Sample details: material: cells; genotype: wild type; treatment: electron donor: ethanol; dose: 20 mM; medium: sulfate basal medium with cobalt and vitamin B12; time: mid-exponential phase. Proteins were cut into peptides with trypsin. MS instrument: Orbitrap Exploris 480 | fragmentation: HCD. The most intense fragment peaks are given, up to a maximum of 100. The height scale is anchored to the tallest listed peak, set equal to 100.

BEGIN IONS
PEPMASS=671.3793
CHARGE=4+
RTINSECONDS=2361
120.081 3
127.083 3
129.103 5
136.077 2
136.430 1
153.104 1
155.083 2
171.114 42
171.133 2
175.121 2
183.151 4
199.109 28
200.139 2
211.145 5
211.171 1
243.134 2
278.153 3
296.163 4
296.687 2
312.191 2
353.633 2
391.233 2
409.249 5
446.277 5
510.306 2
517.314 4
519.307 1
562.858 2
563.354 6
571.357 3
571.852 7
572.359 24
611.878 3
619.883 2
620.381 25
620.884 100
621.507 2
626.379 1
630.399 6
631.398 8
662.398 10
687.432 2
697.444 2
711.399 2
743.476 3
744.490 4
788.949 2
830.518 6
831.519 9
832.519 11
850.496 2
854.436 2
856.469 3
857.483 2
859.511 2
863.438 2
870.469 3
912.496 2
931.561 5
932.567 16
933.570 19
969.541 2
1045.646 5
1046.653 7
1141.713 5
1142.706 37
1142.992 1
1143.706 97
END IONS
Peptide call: KAFLVGAATIIELEQEVQGDTPPKK
How sure: about even
Alternative assignments: nothing close
Interpreted peaks: 870.469: y8, 969.541: y9, 912.496: y16 2+, 200.139: b2, 687.432: b7, 859.511: b9, 857.483: b16 2+, 129.103: y1-H2O, 831.519: a9, 120.081: immonium F
Probable second peptide in the scan: TPPLTSILAGITR (2+, m/z 670.41): 175.121: y1, 199.109: b2, 296.163: b3, 409.249: b4, 446.277: y4, 517.314: y5, 630.399: y6, 743.476: y7, 830.518: y8, 931.561: y9